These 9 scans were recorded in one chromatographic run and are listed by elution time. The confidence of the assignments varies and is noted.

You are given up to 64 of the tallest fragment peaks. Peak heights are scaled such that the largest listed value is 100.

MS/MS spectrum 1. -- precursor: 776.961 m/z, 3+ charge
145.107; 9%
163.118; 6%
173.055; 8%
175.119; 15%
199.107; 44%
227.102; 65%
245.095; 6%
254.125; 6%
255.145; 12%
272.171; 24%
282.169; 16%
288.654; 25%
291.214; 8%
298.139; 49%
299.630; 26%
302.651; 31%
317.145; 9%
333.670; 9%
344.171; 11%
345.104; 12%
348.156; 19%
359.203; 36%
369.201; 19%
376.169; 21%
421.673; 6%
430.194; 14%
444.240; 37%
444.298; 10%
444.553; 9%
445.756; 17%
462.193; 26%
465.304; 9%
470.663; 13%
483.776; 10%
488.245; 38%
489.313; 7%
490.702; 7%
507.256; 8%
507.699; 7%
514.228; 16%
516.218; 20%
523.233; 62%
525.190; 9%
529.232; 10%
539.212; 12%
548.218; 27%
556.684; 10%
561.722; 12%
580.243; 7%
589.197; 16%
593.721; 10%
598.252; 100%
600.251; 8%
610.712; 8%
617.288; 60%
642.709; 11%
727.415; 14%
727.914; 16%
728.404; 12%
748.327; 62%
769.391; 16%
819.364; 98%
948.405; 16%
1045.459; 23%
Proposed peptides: {"(itraq4)-HSC(cam)S(ph)PM(ox)GDGDPEAMEESPR": "confident"}
Peak identities: y1 = 175.119, y2 = 272.171, y3 = 359.203, y4 = 488.245, y5 = 617.288, y6 = 748.327, y7 = 819.364, y8 = 948.405, y9 = 1045.459, y9 2+ = 523.233, b1 = 282.169, b2 = 369.201, b3 = 529.232, b6 2+ = 470.663, b8 2+ = 556.684, b10 2+ = 642.709, y2-NH3 = 255.145, y9-H2O 2+ = 514.228, b4-H3PO4 = 598.252, b4-H3PO4 2+ = 299.630, b5-H3PO4 2+ = 348.156, b6-H3PO4 2+ = 421.673, b8-H3PO4 2+ = 507.699, b10-H3PO4 2+ = 593.721, GD internal = 173.055, PE-CO internal = 199.107, PE internal = 227.102, PM(ox) internal = 245.095, PEA internal = 298.139, GDGD internal = 345.104, PM(ox)GDGD internal = 589.197, intact tag = 145.107

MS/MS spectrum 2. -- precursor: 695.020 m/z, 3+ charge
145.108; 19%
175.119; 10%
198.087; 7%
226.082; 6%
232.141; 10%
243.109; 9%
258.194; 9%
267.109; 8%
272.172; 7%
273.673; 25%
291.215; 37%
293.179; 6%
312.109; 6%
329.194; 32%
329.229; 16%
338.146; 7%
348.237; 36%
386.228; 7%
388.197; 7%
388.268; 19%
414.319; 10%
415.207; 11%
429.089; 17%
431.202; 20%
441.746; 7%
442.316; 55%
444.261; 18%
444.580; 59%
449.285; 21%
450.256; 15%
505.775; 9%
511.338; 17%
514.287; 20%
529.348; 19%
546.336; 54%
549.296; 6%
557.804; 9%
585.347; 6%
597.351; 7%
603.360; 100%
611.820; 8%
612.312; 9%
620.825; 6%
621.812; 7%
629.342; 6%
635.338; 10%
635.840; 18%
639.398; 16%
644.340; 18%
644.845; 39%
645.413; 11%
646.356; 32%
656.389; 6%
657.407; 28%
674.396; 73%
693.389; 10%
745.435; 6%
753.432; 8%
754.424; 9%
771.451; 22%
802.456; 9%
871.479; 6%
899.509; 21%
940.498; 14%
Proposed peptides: {"(itraq4)-LALSQNQQSS(ph)GAAGPTGK(itraq4)": "leaning", "(itraq4)-LALSQNQQS(ph)SGAAGPTGK(itraq4)": "doubtful"}
Positional isomers that this scan does not fully resolve.
Peak identities (first sequence): y1 = 291.215, y2 = 348.237, y3 = 449.285, y4 = 546.336, y4 2+ = 273.673, y5 = 603.360, y6 = 674.396, y7 = 745.435, y8 = 802.456, b1 = 258.194, b2 = 329.229, b3 = 442.316, b4 = 529.348, b5 = 657.407, b6 = 771.451, b7 = 899.509, y5-H2O = 585.347, y5-H2O 2+ = 293.179, y6-H2O = 656.389, y9-H3PO4 = 871.479, b4-H2O = 511.338, b5-H2O = 639.398, b6-H2O = 753.432, b6-NH3 = 754.424, a3 = 414.319, QN internal = 243.109, intact tag = 145.108

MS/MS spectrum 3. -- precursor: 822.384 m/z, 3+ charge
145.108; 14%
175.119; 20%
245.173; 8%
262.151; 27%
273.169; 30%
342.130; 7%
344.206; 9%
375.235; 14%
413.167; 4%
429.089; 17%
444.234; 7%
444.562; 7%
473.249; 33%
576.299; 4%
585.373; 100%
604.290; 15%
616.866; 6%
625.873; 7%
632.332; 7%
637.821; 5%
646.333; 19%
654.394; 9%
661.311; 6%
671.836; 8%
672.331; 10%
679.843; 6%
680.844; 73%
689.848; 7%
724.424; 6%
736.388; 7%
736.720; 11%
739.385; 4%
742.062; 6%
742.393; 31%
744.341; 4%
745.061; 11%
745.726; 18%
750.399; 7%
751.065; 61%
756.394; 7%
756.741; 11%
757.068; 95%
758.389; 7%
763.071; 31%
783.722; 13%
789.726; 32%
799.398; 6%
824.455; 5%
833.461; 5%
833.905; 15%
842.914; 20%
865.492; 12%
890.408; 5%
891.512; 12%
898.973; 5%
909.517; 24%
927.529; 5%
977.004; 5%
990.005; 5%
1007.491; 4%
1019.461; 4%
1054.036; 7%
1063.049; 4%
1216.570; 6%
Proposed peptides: {"(itraq4)-QAEMGTQEK(itraq4)S(ph)PGTS(ph)PLLSR": "fairly confident"}
Peak identities: y1 = 175.119, y2 = 262.151, y3 = 375.235, y5 = 585.373, y9 = 1007.491, b1 = 273.169, b2 = 344.206, b3 = 473.249, b4 = 604.290, b5 = 661.311, b8 = 1019.461, b9 2+ = 646.333, y6-H3PO4 = 654.394, y9-H3PO4 = 909.517, y12-H3PO4 2+ = 739.385, b9-NH3 2+ = 637.821, b10-H3PO4 2+ = 680.844, a1 = 245.173, a4 = 576.299, p-H3PO4 3+ = 789.726, intact tag = 145.108

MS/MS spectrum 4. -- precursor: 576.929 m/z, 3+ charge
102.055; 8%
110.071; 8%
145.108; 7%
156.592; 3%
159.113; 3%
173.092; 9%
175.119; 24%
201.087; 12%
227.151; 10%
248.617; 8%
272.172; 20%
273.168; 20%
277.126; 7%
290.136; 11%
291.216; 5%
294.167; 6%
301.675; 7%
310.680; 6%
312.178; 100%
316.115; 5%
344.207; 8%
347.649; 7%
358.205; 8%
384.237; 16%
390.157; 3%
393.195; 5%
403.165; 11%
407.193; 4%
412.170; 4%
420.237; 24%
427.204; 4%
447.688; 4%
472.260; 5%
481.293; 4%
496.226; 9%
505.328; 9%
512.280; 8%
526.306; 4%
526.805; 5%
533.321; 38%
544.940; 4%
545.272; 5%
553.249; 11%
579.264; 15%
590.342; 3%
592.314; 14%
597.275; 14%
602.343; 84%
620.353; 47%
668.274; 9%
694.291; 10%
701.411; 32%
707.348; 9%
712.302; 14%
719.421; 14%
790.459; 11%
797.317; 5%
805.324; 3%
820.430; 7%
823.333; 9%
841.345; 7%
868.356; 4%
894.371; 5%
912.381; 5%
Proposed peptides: {"(itraq4)-QFLSVAEDTS(ph)DHR": "fairly confident", "(itraq4)-QFLSVAEDT(ph)SDHR": "doubtful"}
Positional isomers that this scan does not fully resolve.
Peak identities (first sequence): y1 = 175.119, y2 = 312.178, y2 2+ = 156.592, y3 = 427.204, b1 = 273.168, b2 = 420.237, b3 = 533.321, b4 = 620.353, b5 = 719.421, b6 = 790.459, y2-H2O = 294.167, y4-H3PO4 = 496.226, y4-H3PO4 2+ = 248.617, y5-H3PO4 = 597.275, y6-H3PO4 = 712.302, y7-H3PO4 = 841.345, y8-H3PO4 = 912.381, b4-H2O = 602.343, b5-H2O = 701.411, a3 = 505.328, AE-CO internal = 173.092, AE internal = 201.087, AED internal = 316.115, E immonium = 102.055, H immonium = 110.071, intact tag = 145.108

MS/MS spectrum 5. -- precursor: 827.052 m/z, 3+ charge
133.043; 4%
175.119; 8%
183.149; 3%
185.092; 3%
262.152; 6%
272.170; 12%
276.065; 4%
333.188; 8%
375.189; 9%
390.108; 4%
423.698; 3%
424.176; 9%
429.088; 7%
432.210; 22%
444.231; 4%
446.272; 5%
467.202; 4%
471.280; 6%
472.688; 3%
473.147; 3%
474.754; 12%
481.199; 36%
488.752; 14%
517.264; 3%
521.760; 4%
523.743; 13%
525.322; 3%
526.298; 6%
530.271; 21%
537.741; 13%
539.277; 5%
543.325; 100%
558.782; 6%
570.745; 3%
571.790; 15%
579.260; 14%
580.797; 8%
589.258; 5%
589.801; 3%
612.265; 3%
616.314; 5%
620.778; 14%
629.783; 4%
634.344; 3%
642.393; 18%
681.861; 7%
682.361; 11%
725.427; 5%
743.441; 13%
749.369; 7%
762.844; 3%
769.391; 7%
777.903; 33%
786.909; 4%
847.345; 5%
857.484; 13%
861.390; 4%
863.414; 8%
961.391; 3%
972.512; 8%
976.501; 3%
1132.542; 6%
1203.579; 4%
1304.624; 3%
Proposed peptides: {"(itraq4)-T(ph)RSYDNLTTAC(cam)DNTVPLASR": "tentative", "(itraq4)-TRS(ph)YDNLTTAC(cam)DNTVPLASR": "tentative"}
Positional isomers that this scan does not fully resolve.
Peak identities (first sequence): y1 = 175.119, y2 = 262.152, y3 = 333.188, y4 = 446.272, y5 = 543.325, y6 = 642.393, y7 = 743.441, y8 = 857.484, y9 = 972.512, y10 = 1132.542, y11 = 1203.579, y12 = 1304.624, b5 = 847.345, b5 2+ = 424.176, b6 = 961.391, b6 2+ = 481.199, b7 2+ = 537.741, y5-NH3 = 526.298, y7-H2O = 725.427, b3-H3PO4 = 471.280, b4-H3PO4 = 634.344, b5-H3PO4 = 749.369, b5-H3PO4 2+ = 375.189, b6-H3PO4 = 863.414, b6-H3PO4 2+ = 432.210, b6-NH3 2+ = 472.688, b7-H3PO4 = 976.501, b7-H3PO4 2+ = 488.752, b8-H3PO4 2+ = 539.277, b8-H2O 2+ = 579.260, b9-H3PO4 2+ = 589.801, b9-H2O 2+ = 629.783, b12-H3PO4 2+ = 762.844, C(cam)D internal = 276.065, C(cam)DN internal = 390.108, C(cam) immonium = 133.043

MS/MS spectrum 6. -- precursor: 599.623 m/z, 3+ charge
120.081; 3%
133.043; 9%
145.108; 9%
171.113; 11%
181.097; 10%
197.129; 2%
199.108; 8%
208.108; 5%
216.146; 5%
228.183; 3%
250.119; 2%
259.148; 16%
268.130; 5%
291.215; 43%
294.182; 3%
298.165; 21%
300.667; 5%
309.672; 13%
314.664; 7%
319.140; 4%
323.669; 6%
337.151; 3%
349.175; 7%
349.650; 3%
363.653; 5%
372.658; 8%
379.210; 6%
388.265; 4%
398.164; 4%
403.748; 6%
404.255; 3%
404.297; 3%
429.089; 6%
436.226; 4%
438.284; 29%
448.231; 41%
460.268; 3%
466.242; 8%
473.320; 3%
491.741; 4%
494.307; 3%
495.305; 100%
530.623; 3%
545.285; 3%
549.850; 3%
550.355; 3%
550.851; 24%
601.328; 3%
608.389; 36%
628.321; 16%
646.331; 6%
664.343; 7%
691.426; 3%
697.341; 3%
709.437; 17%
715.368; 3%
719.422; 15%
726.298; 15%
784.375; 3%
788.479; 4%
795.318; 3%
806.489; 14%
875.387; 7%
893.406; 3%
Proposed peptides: {"(itraq4)-AYS(ph)PTC(cam)SPTLGFK(itraq4)": "fairly confident", "(itraq4)-AYSPTC(cam)S(ph)PTLGFK(itraq4)": "doubtful"}
Positional isomers that this scan does not fully resolve.
Peak identities (first sequence): y1 = 291.215, y2 = 438.284, y3 = 495.305, y4 = 608.389, y5 = 709.437, y6 = 806.489, y6 2+ = 403.748, b1 = 216.146, b2 = 379.210, y5-H2O = 691.426, y6-H2O = 788.479, b3-H3PO4 = 448.231, b4-H3PO4 = 545.285, b5-H3PO4 = 646.331, b5-H2O = 726.298, LG internal = 171.113, PT-H2O internal = 181.097, PT internal = 199.108, F immonium = 120.081, C(cam) immonium = 133.043, intact tag = 145.108, y6 2+ M+1 = 404.255

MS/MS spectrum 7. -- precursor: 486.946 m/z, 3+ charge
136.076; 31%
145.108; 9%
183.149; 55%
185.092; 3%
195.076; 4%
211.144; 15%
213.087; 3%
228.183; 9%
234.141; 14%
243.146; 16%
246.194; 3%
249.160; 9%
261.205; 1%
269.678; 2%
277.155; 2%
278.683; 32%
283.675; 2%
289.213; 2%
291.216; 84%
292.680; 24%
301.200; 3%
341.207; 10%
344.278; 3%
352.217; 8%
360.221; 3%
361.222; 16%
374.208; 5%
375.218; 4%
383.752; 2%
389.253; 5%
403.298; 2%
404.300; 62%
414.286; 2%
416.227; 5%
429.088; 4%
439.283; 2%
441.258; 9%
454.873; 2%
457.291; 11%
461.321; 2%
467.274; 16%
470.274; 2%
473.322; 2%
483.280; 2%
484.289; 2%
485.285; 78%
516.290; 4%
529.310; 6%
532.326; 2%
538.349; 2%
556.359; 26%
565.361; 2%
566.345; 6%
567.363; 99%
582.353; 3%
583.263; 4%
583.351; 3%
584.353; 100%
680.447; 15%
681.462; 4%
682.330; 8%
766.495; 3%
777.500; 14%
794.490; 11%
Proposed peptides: {"(ac)-ST(ph)K(itraq4)VPIYLK(itraq4)": "tentative", "(ac)-S(ph)TK(itraq4)VPIYLK(itraq4)": "doubtful"}
Positional isomers that this scan does not fully resolve.
Peak identities (first sequence): y1 = 291.216, y2 = 404.300, y3 = 567.363, y4 = 680.447, y5 = 777.500, y5 2+ = 389.253, b3 = 583.263, b4 = 682.330, b2-H3PO4 = 213.087, b3-H3PO4 = 485.285, b3-H3PO4 2+ = 243.146, b4-H3PO4 = 584.353, b4-H3PO4 2+ = 292.680, b5-H3PO4 2+ = 341.207, b6-H3PO4 = 794.490, PI-CO internal = 183.149, PI internal = 211.144, IY-CO internal = 249.160, IY internal = 277.155, PIY internal = 374.208, Y immonium = 136.076, intact tag = 145.108, y4 M+1 = 681.462

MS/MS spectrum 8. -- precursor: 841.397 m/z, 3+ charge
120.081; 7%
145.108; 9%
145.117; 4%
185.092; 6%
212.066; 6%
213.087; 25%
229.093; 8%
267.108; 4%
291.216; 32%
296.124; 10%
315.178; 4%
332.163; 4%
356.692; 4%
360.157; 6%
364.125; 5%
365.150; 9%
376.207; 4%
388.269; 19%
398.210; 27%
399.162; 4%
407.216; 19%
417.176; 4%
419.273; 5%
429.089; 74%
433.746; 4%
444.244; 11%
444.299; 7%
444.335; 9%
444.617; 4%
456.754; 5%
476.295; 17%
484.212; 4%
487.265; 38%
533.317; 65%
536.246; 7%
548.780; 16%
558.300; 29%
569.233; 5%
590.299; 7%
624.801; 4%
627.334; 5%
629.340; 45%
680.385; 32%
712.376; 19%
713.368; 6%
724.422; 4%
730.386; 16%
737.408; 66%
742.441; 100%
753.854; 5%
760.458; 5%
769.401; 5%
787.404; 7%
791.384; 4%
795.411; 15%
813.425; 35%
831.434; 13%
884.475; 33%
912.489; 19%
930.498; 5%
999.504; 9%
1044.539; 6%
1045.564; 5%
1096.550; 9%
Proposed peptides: {"(itraq4)-IGGDAATTVNNST(ph)PDFGFGGQK(itraq4)": "leaning", "(itraq4)-IGGDAATTVNNS(ph)TPDFGFGGQK(itraq4)": "doubtful"}
Positional isomers that this scan does not fully resolve.
Peak identities (first sequence): y1 = 291.216, y2 = 419.273, y3 = 476.295, y4 = 533.317, y5 = 680.385, y6 = 737.408, y7 = 884.475, y8 = 999.504, y9 = 1096.550, y9 2+ = 548.780, b4 = 487.265, b5 = 558.300, b6 = 629.340, b7 = 730.386, b8 = 831.434, b9 = 930.498, b10 = 1044.539, y10-H3PO4 2+ = 590.299, b7-H2O = 712.376, b8-H2O = 813.425, b9-H2O = 912.489, PD-CO internal = 185.092, PD internal = 213.087, NN internal = 229.093, PDF internal = 360.157, PDFG internal = 417.176, F immonium = 120.081, intact tag = 145.108, b7-H2O M+1 = 713.368

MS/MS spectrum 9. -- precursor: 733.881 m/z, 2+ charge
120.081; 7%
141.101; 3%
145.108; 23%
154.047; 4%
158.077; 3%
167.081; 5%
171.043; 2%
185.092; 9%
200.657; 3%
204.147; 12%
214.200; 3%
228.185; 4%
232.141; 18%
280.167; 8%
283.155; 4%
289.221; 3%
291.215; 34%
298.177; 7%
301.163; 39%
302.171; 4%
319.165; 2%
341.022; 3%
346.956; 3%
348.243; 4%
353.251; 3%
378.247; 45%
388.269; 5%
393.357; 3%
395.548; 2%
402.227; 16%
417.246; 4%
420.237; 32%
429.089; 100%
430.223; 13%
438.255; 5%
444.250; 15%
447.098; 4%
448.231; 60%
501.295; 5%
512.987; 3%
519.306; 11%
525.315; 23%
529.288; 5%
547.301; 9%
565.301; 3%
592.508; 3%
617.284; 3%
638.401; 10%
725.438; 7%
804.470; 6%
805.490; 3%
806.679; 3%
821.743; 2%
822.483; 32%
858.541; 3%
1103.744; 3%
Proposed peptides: {"(itraq4)-SS(ph)FVPSLFSK(itraq4)": "fairly confident"}
Peak identities: y1 = 291.215, y2 = 378.247, y3 = 525.315, y4 = 638.401, y5 = 725.438, y6 = 822.483, b1 = 232.141, y6-H2O = 804.470, b2-H3PO4 = 301.163, b3-H3PO4 = 448.231, b4-H3PO4 = 547.301, a1 = 204.147, PS-H2O internal = 167.081, PS internal = 185.092, PSL-H2O internal = 280.167, PSL internal = 298.177, F immonium = 120.081, intact tag = 145.108, b2-H3PO4 M+1 = 302.171

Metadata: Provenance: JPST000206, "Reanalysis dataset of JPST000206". The origin of the sample is Homo sapiens. IMAC phosphopeptide enrichment, iTRAQ labelling (metastatic 116/117, parent 114/115), SCX fractionation, reversed-phase LC-MS/MS on LTQ Orbitrap Velos with HCD or CID fragmentation. Recorded for this sample: strain: HCT116; material: cells; extract: IMAC phosphopeptide enrichment; itraq mix: metastatic clone (116, 117) and non-metastatic parent clone (114, 115). Protein digestion was performed with trypsin. Source instrument: LTQ Orbitrap Velos.